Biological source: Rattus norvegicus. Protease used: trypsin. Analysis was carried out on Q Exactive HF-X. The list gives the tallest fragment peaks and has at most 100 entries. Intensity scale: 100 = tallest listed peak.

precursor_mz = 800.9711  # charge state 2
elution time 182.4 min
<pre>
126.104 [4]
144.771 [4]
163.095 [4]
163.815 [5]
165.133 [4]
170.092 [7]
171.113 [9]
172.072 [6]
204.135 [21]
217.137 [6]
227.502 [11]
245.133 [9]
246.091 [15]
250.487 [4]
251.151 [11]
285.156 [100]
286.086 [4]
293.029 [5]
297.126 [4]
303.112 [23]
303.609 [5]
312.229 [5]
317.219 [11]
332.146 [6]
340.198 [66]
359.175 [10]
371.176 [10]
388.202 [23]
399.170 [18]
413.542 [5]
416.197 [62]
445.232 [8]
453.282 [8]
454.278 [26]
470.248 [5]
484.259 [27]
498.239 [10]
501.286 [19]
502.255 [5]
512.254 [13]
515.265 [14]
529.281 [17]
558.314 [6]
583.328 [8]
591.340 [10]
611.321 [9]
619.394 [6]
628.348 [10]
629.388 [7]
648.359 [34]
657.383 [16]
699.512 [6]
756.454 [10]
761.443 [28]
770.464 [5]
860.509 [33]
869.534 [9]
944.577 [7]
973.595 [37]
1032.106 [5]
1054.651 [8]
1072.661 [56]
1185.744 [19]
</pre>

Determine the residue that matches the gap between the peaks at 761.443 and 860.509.
Measured gap 99.066 versus residue mass 99.068: a match to valine (V).

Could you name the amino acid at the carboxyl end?
K (lysine).

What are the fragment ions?
mz,ion
171.113,b2
172.072,int GN
204.135,y2
217.137,int MI-CO
245.133,int MI
246.091,int NM
251.151,int HL
285.156,b3
303.112,int GNM
312.229,int VIV
317.219,y3
332.146,int GHH
359.175,int NMI
388.202,a4
399.170,b4-NH3
416.197,b4
445.232,int LGHH
454.278,y4
501.286,a5
512.254,b5-NH3
529.281,b5
591.340,y5
611.321,b6-NH3
628.348,b6
648.359,y6
761.443,y7
860.509,y8
973.595,y9
1072.661,y10
1185.744,y11

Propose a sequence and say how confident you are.
LGNMIVIVLGHHLGK (0.99)

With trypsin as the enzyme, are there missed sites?
It has none.

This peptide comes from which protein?
Hemoglobin subunit beta-2 (P11517), residues 107 to 121 (other genes whose proteins hold it: 1).

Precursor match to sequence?
The calculated m/z is 800.9714, so the error is -0.4 ppm.